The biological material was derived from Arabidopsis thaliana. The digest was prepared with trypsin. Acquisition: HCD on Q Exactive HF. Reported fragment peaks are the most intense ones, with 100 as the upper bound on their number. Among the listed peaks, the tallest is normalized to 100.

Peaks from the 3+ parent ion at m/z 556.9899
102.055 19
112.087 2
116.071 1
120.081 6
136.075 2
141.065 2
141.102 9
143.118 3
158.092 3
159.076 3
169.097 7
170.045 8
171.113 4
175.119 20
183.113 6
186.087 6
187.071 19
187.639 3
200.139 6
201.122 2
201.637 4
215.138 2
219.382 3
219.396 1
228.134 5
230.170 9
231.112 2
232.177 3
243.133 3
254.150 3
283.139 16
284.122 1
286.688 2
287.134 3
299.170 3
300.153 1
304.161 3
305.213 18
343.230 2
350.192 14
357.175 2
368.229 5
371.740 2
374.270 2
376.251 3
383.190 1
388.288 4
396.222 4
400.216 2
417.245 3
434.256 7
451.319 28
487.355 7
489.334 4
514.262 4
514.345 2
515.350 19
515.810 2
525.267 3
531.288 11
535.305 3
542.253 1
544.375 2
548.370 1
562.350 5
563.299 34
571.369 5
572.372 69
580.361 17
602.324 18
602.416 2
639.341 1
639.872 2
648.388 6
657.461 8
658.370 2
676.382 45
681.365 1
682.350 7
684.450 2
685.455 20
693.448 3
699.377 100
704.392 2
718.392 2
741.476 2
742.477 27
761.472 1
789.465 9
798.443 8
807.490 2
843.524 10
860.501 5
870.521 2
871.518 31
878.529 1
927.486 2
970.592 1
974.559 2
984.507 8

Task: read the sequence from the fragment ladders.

Precursor (3+) at m/z 556.9899: neutral mass 1667.948 Da.

y ions read from the C-terminal end; the starting point is water plus a proton (19.018):
y1 175.119: +156.101 = R
y2 304.161: +129.042 = E
y3 417.245: +113.084 = L/I
y4 531.288: +114.043 = N
y5 602.324: +71.036 = A
y6 699.377: +97.053 = P
y7 798.443: +99.066 = V
y8 927.486: +129.043 = E
y9 984.507: +57.021 = G
The whole peptide (MH+) lies 684.45 above the last y ion, matching an open gap

Series: b; read from: N-terminus; start: a proton (1.007):
b2 515.350: +514.343 = a gap that may be L/I + P, after taking off the terminal +304.21 (this step gives no order)
b3 572.372: +57.022 = G
b4 685.455: +113.083 = L/I
b5 742.477: +57.022 = G
b6 871.518: +129.041 = E
b7 970.592: +99.074 = V

These steps get as far as <514.343>GLGEVPANLER, leaving the gaps open. Leu and Ile weigh the same, so both are written L.

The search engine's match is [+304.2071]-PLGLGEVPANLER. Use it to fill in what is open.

[+304.2071]-PL accounts for the 514.343 gap (calc. 514.344).
The peptide's calculated mass is 1667.953 Da.

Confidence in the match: 0.99
Fragment matches:
175.119 y1 +R
304.161 y2 +E
417.245 y3 +L
531.288 y4 +N
602.324 y5 +A
699.377 y6 +P
350.192 y6++
798.443 y7 +V
927.486 y8 +E
984.507 y9 +G
515.350 b2 +[+304.2071]-PL
572.372 b3 +G
685.455 b4 +L
742.477 b5 +G
871.518 b6 +E
970.592 b7 +V
158.092 y1-NH3
287.134 y2-NH3
400.216 y3-NH3
514.262 y4-NH3
681.365 y6-H2O
682.350 y6-NH3
374.270 a1
487.355 a2
544.375 a3
657.461 a4
843.524 a6
141.102 PA-CO internal
143.118 LG-CO internal
159.076 GE-CO internal
169.097 PA internal
171.113 LG internal
186.087 AN internal
187.071 GE internal
200.139 NL-CO internal
215.138 LE-CO internal
228.134 NL internal
243.133 LE internal
283.139 PAN internal
299.170 ANL internal
300.153 LGE internal
357.175 NLE internal
383.190 GEVP internal
396.222 PANL internal
525.267 PANLE internal
102.055 Imm-E
112.087 Imm-R-NH3
305.213 tag ion